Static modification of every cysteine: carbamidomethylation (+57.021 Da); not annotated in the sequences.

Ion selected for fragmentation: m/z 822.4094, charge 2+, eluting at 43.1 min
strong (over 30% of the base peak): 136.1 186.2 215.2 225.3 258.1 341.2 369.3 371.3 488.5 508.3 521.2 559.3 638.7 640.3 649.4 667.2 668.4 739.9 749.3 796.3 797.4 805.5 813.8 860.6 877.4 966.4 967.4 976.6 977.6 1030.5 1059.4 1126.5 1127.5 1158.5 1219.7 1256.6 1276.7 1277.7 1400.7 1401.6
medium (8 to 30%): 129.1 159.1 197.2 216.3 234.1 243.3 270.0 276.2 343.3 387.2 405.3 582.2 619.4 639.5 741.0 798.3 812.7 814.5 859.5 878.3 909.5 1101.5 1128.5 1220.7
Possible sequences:
1) FGYGGWVQLQHHSK [99%]
Precursor mass error: +2.3 ppm
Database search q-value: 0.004
From protein: 2-amino-3-carboxymuconate-6-semialdehyde decarboxylase (ACMSD, Q8TDX5)
Location: 21-34
Residues the ladder does not order: F1-Y3, Q8-Q10, S13-K14
Fragment annotation:
976.6,y(8)+
136.1,imm. Y
877.4,y(7)+
813.8,precursor-H2O++
668.4,b(6)+
508.3,y(4)+
977.6,y(8)+ isotope
371.3,y(3)+
1276.7,y(11)+
1219.7,y(10)+
619.4,y(5)-NH3+
582.2,y(9)++
234.1,y(2)+
159.1,imm. W
1220.7,y(10)+ isotope
878.3,y(7)+ isotope
129.1,y(1)-H2O+
859.5,y(7)-H2O+

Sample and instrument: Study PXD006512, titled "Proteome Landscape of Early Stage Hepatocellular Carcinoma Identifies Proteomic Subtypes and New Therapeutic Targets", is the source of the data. organism=Homo sapiens. Digest: trypsin. Acquisition details: instrument Orbitrap Fusion, fragmentation HCD. Fragment tolerance: 0.5 m/z.